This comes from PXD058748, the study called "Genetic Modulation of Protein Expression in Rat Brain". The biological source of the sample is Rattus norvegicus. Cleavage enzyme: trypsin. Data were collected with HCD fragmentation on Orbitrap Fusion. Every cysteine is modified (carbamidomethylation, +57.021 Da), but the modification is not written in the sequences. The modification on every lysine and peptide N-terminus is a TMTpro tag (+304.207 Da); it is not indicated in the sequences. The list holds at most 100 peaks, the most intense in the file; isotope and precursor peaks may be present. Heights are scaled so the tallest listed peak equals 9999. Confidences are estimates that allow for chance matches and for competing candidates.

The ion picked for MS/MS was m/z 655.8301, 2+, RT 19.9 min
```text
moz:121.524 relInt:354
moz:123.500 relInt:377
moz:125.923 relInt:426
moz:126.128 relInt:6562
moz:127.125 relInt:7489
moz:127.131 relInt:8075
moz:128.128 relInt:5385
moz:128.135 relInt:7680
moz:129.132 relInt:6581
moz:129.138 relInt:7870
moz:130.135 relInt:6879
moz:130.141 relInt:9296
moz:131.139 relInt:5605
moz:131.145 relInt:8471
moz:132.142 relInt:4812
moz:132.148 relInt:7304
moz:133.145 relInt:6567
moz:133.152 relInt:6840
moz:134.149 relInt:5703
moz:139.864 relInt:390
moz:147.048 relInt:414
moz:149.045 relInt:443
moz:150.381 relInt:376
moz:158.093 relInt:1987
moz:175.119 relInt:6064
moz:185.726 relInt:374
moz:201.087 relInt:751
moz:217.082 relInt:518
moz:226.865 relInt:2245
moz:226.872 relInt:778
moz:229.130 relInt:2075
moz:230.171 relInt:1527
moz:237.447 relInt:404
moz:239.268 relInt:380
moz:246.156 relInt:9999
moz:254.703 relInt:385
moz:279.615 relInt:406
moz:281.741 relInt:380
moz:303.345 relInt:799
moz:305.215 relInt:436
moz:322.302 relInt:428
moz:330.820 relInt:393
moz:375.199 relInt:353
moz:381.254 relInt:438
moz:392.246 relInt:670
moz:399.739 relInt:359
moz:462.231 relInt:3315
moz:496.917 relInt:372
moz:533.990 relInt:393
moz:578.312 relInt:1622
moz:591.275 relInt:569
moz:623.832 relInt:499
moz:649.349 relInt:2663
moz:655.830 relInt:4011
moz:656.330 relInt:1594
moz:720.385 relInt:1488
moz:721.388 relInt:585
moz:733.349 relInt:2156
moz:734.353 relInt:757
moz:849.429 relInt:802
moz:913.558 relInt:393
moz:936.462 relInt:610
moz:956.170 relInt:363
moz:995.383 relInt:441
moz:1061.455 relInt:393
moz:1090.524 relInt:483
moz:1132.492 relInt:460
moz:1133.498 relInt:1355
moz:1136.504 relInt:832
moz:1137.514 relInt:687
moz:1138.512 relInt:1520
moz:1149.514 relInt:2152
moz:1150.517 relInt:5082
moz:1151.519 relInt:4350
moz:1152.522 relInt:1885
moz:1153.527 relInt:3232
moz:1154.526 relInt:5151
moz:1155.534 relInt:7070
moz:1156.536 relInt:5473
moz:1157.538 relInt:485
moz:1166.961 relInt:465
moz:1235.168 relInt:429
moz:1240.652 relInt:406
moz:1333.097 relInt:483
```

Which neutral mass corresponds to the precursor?
That works out to 1309.646 Da: (m/z − 1.00728) × 2.

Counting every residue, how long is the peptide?
10 residues long.

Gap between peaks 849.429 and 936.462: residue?
The spacing of 87.033 matches serine (S), whose residue mass is 87.032.

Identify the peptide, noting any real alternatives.
SGEAAESEAR
Confidence in the match: almost certain
Also possible: -

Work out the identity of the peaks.
ion	m/z
reporter	126.128
reporter	127.125
reporter	127.131
reporter	128.128
reporter	128.135
reporter	129.132
reporter	129.138
reporter	130.135
reporter	130.141
reporter	131.139
reporter	131.145
reporter	132.142
reporter	132.148
reporter	133.145
reporter	133.152
reporter	134.149
y1-NH3+	158.093
y1+	175.119
EA internal	201.087
ES internal	217.082
y2-NH3+	229.130
y2+	246.156
intact tag	305.215
y3+	375.199
b1+	392.246
y4+	462.231
b3+	578.312
y5+	591.275
b4+	649.349
precursor++	655.830
precursor++ isotope	656.330
b5+	720.385
b5+ isotope	721.388
y7+	733.349
y7+ isotope	734.353
b6+	849.429
b7+	936.462

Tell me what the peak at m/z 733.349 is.
The annotation at m/z 733.349 is y7+, which stands for the last 7 residues (AAESEAR), charge 1+.

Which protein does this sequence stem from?
Chromobox 4 (Cbx4, A0A8I6ACN6), residues 281 to 290.